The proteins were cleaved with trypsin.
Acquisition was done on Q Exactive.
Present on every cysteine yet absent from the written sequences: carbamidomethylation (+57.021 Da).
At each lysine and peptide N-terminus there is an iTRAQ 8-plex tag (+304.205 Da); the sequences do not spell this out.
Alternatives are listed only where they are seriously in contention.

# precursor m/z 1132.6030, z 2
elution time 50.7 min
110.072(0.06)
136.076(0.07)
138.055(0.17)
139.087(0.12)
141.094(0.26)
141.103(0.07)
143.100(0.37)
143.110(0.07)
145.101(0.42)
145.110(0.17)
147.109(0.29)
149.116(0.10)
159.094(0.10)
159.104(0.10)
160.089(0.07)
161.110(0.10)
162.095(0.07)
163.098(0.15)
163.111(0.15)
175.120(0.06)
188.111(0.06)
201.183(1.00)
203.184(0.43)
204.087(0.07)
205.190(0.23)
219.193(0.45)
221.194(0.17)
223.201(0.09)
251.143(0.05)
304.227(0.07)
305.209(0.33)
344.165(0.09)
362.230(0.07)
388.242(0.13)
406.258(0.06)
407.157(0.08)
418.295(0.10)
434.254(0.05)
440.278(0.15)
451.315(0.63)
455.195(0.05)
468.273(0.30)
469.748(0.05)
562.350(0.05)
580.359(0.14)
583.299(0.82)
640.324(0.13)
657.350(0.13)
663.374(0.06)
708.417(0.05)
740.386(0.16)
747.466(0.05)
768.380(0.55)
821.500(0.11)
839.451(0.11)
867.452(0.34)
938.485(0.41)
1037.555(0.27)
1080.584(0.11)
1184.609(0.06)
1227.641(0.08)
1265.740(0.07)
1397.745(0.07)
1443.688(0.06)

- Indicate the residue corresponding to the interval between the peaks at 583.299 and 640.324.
  Delta = 57.025; match: glycine (G) (residue mass 57.021).

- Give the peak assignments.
  y(1) (451.32), y(2) (580.36), y(3) (708.42), y(4) (821.50), y(7) (1080.58), y(8) (1227.64), y(10) (1397.75), b(1) (468.27), b(2) (583.30), b(3) (640.32), b(4) (768.38), b(5) (867.45), b(6) (938.49), b(7) (1037.56), b(8) (1184.61), b(11) (1443.69), y(2)-H2O (562.35), a(1) (440.28), a(4) (740.39), a(5) (839.45), internal FGSD (407.16), imm Y (136.08), intact tag (305.21)

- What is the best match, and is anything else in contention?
  YDGQVAVFGSDLQEK, confident, 99%

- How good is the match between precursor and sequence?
  The calculated m/z comes out at 1132.6046, for an error of -1.4 ppm.

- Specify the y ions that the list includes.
  y1, y2, y3, y4, y7, y8 and y10.